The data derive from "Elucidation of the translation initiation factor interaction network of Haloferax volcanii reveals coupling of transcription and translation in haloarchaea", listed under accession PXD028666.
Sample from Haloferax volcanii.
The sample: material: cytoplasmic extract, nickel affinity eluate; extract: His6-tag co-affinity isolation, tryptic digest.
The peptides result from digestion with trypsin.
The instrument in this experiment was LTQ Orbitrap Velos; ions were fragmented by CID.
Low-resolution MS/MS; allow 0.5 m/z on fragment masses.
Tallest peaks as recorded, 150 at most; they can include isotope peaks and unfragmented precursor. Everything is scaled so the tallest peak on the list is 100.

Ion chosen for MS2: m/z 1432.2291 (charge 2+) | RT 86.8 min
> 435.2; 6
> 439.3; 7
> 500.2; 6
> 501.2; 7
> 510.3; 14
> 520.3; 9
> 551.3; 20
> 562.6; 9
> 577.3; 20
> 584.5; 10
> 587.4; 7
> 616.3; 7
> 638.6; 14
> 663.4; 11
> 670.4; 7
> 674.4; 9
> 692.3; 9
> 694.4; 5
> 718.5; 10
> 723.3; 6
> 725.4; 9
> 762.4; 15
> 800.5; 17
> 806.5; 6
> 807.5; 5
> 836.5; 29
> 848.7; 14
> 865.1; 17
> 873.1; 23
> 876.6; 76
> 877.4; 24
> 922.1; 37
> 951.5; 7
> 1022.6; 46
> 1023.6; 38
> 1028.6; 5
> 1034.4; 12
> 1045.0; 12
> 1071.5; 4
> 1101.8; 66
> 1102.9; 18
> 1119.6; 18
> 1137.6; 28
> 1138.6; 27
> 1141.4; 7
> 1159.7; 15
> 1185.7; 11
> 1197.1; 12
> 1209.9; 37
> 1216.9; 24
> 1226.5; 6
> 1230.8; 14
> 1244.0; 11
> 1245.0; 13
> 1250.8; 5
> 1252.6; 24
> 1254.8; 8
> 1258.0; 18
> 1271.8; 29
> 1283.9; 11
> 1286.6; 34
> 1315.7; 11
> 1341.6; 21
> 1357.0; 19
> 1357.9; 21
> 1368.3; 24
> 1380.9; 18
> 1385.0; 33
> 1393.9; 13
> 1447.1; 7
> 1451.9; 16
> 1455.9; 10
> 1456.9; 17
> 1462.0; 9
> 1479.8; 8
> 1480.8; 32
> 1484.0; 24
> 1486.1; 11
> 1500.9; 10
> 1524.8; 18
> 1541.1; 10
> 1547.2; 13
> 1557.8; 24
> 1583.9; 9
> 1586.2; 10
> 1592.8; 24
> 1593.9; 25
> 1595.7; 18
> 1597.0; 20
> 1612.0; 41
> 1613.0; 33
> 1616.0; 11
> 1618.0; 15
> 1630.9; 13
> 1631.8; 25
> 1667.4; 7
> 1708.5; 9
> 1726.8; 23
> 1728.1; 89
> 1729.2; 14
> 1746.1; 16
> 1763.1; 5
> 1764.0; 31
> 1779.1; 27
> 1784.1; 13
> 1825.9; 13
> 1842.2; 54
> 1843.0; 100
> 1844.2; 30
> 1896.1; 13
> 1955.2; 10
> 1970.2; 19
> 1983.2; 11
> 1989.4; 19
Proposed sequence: SIFERENPKGIIVQDDGEYAGVIGEK
Probability: 90%
Mods: none | Monoisotopic mass: 2862.4400 Da | Mass error: +1.3 ppm | Share of listed intensity explained: 38% | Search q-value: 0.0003 | Order taken from the database: S1-E6, P8-K9, G10-I11, G17-E18, Y19-V22, I23-K26
Peaks accounted for:
| m/z | ion |
|---|---|
| 584.5 | y6-H2O+ |
| 616.3 | b5-NH3+ |
| 762.4 | b6+ |
| 806.5 | b14++ |
| 836.5 | y8+ |
| 848.7 | a7+ |
| 876.6 | b7+ |
| 877.4 | b7+ isotope |
| 1022.6 | y10+ |
| 1023.6 | y10+ isotope |
| 1101.8 | b9+ |
| 1102.9 | b9+ isotope |
| 1119.6 | y11-H2O+ |
| 1137.6 | y11+ |
| 1209.9 | b22++ |
| 1252.6 | y12+ |
| 1254.8 | b11-NH3+ |
| 1271.8 | b11+ |
| 1357.0 | a12+ |
| 1380.9 | y13+ |
| 1385.0 | b12+ |
| 1479.8 | y14+ |
| 1484.0 | b13+ |
| 1592.8 | y15+ |
| 1593.9 | y15+ isotope |
| 1612.0 | b14+ |
| 1613.0 | b14+ isotope |
| 1726.8 | b15+ |
| 1763.1 | y17+ |
| 1842.2 | b16+ |
| 1970.2 | y19-H2O+ |